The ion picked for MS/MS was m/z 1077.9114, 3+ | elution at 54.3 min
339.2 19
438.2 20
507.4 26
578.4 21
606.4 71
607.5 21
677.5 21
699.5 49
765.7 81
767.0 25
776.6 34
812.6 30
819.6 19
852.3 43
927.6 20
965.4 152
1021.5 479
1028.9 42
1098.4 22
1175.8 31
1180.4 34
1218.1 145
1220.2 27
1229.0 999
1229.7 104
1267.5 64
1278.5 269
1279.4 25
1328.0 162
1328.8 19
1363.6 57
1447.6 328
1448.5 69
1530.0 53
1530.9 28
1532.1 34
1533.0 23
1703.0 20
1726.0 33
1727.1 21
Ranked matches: no peptide assigned
Observed mass: 3230.712 Da

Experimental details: Organism of origin: Homo sapiens. Protease for the digest: trypsin. Expect fragment mass errors of up to 0.5 m/z.